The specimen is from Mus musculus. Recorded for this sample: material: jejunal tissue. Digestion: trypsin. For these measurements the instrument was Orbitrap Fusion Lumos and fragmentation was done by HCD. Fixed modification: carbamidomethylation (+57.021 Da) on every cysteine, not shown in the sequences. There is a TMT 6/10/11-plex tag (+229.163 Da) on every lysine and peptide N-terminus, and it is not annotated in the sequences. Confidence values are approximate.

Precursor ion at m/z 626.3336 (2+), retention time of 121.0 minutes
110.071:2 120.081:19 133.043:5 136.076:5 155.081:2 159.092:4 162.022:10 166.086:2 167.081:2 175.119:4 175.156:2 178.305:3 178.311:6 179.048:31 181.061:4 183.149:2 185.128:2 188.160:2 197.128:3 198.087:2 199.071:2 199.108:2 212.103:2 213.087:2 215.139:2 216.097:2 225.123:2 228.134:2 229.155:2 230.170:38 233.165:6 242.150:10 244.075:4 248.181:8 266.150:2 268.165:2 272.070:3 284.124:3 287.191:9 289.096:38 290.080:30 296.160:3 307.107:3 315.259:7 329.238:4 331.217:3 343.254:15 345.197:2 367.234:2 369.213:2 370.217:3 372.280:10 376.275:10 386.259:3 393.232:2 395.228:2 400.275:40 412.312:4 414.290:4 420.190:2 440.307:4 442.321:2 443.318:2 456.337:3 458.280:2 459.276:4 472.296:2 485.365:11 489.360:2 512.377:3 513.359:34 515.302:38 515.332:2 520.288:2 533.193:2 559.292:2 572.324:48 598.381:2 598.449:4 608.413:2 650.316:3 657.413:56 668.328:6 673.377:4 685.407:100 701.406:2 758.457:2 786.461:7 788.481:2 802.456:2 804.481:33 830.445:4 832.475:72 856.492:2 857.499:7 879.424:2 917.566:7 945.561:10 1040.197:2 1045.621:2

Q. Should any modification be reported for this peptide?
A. None to report.

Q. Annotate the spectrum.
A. 120.081 -> imm. F, 133.043 -> imm. C(cam), 179.048 -> y1, 230.170 -> cleaved tag, 242.150 -> internal-LQ, 289.096 -> y2-H2O, 290.080 -> y2-NH3, 307.107 -> y2, 315.259 -> a1, 343.254 -> b1, 372.280 -> a2, 400.275 -> b2, 420.190 -> y3, 515.302 -> b3, 572.324 -> b4, 657.413 -> a5, 685.407 -> b5, 804.481 -> a6, 832.475 -> b6, 917.566 -> a7, 945.561 -> b7

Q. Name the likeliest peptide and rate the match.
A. LGDGLFLQC 99%